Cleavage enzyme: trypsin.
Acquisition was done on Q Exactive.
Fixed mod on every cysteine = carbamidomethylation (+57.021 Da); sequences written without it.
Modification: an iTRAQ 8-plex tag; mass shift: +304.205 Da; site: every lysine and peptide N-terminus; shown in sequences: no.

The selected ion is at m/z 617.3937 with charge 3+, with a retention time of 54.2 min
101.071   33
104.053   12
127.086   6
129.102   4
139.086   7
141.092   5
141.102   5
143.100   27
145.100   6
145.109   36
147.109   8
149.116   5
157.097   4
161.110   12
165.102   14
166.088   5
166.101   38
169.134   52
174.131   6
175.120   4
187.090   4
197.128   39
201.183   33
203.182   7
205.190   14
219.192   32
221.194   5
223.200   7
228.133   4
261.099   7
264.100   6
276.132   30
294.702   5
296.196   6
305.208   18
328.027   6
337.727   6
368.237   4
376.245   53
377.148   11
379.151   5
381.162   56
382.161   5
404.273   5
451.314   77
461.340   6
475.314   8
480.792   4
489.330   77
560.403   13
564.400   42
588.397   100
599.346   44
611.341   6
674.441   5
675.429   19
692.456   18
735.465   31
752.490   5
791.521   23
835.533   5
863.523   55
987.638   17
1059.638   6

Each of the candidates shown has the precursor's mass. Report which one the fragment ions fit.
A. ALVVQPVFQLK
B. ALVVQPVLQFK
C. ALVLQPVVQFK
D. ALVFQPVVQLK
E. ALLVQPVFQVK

(D)
Totals of matched b and y ions: 6 for A, 4 for B, 4 for C, 11 for D and 3 for E.

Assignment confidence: 0.99
Labelled peaks: immonium Q = 101.071, internal PV-28 = 169.134, internal PV = 197.128, internal VQ = 228.133, internal FQ = 276.132, internal PVV = 296.196, cleaved tag = 305.208, b1 = 376.245, y1 = 451.314, a2 = 461.340, b2 = 489.330, a3 = 560.403, y2 = 564.400, b3 = 588.397, y3-18 = 674.441, y3-17 = 675.429, y3 = 692.456, b4 = 735.465, y4 = 791.521, a5 = 835.533, b5 = 863.523, y6 = 987.638, b7 = 1059.638